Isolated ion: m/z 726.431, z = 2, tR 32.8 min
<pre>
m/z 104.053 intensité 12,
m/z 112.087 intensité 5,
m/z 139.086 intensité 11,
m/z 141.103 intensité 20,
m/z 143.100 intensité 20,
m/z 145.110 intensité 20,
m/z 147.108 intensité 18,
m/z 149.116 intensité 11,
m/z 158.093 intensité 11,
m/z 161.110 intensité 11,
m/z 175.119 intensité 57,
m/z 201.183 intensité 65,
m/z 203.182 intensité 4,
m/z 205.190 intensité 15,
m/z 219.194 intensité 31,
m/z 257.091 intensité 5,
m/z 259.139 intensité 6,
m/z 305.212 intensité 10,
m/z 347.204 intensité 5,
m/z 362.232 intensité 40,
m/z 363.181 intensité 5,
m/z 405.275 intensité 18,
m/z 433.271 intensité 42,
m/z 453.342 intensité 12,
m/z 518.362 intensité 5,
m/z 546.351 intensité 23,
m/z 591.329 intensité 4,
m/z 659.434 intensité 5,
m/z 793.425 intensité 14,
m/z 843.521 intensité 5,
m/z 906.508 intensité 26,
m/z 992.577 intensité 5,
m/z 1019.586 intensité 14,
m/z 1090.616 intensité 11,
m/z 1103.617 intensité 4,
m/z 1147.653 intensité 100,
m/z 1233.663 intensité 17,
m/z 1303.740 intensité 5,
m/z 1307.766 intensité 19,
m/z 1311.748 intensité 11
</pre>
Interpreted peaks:
| m/z | ion |
|---|---|
| 104.053 | immonium M |
| 112.087 | immonium R-NH3 |
| 158.093 | y(1)-NH3 |
| 175.119 | y(1) |
| 259.139 | y(2)-NH3 |
| 305.212 | cleaved tag |
| 347.204 | y(3) |
| 362.232 | b(1) |
| 405.275 | a(2) |
| 433.271 | b(2) |
| 518.362 | a(3) |
| 546.351 | b(3) |
| 591.329 | y(5) |
| 659.434 | b(4) |
| 793.425 | y(7) |
| 843.521 | b(6)-H2O |
| 906.508 | y(8) |
| 992.577 | b(7) |
| 1019.586 | y(9) |
| 1090.616 | y(10) |
Assignment: [+304.2054]-GAILTTMLATR
Match confidence: 99%
Mods: an iTRAQ 8-plex tag on the N-terminus
Formula: C56[13C]7H114N17[15N]O18S
Monoisotopic mass: 1450.8484 Da
Bonds covered: 8 of 10
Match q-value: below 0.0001
Order not fixed by the main ion series: A9-T10

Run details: This sample is of Acanthochromis polyacanthus origin. Sample conditions: material: whole brain; time: juvenile, 5 weeks old; extract: protein, tryptic peptides, SCX fractionated; mixed channels: control and elevated CO2 (short-term, long-term, inter-generational) for sensitive and tolerant parental phenotypes. Cleavage enzyme: trypsin. Note that the instrument was Q Exactive HF.